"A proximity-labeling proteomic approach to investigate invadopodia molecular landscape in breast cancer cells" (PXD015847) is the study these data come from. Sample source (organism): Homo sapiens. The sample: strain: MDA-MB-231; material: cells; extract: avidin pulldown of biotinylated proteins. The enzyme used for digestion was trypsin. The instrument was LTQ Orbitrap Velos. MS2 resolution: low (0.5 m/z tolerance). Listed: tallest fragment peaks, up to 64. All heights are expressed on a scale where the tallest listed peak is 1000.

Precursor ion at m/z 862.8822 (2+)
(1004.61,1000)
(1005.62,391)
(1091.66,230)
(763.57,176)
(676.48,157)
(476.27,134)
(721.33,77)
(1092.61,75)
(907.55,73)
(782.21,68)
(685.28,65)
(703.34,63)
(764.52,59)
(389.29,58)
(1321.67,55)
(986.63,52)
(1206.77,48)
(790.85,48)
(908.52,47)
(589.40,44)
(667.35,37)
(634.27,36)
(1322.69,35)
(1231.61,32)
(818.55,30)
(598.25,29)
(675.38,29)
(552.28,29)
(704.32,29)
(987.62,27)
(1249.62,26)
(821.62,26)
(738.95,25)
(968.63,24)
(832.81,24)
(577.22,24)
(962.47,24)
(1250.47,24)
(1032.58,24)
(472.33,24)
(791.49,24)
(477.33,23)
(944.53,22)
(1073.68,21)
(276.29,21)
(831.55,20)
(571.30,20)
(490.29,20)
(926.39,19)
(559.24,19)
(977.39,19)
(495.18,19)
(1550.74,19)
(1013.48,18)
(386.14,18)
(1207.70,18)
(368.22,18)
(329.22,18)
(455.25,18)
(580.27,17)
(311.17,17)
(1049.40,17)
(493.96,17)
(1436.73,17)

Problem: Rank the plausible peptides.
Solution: GSSGDS[+27.9949]DSPGSSSLSLTR, probability 0.90

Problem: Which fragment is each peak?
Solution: y2 at 276.29, y3 at 389.29, y4 at 476.27, y4+i at 477.33, y5 at 589.40, b7 at 634.27, y6 at 676.48, b8-H2O at 703.34, b8-H2O+i at 704.32, b8 at 721.33, y7 at 763.57, y7+i at 764.52, y16²⁺ at 790.85, y9 at 907.55, y9+i at 908.52, b11-H2O at 944.53, b11 at 962.47, y10-H2O at 986.63, y10 at 1004.61, y10+i at 1005.62, b12 at 1049.40, y11-H2O at 1073.68, y11 at 1091.66, y11+i at 1092.61, y12 at 1206.77, y12+i at 1207.70, b14-H2O at 1231.61, b14 at 1249.62, b14+i at 1250.47, y13 at 1321.67, y13+i at 1322.69, b17 at 1550.74

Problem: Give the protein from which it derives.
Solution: SH3 and PX domain-containing protein 2A (SH3PXD2A, Q5TCZ1), residues 637 to 654.

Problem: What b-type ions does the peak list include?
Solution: b7, b8, b11, b12, b14 and b17.